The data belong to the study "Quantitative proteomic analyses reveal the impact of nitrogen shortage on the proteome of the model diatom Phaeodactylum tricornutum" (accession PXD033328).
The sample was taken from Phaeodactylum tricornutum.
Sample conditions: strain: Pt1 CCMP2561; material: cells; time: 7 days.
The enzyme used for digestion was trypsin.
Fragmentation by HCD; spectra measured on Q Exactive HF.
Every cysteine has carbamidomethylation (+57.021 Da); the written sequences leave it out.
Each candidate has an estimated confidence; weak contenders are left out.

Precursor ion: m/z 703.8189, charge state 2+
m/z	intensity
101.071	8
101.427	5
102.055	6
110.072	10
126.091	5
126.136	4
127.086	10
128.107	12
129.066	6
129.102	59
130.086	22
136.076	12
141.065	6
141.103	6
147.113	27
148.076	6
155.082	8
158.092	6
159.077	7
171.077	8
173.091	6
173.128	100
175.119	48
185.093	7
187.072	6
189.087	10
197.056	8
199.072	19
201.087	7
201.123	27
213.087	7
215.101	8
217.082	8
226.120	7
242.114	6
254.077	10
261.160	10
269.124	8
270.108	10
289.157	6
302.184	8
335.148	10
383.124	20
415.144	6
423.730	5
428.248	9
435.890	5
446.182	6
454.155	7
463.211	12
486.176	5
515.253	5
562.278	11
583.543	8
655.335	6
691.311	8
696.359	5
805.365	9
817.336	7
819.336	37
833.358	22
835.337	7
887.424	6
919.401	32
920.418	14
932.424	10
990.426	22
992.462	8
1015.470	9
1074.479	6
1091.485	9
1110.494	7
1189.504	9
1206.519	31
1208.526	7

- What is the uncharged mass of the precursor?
  The value is 1405.623 Da, the product of (m/z − 1.00728) and 2.

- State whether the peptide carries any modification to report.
  No, none to report.

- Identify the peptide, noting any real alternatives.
  1. SIDTANNEVQCR, 99%

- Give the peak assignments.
  101.071 [immonium Q] | 102.055 [immonium E] | 158.092 [y1-NH3] | 173.128 [a2] | 175.119 [y1] | 201.123 [b2] | 335.148 [y2] | 446.182 [y3-NH3] | 463.211 [y3] | 562.278 [y4] | 691.311 [y5] | 805.365 [y6] | 919.401 [y7] | 990.426 [y8] | 1074.479 [y9-NH3] | 1091.485 [y9] | 1189.504 [y10-NH3] | 1206.519 [y10]

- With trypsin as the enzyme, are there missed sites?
  None present.

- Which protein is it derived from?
  Pyruvate kinase (PK4, Q2TSW7), residues 169 to 180.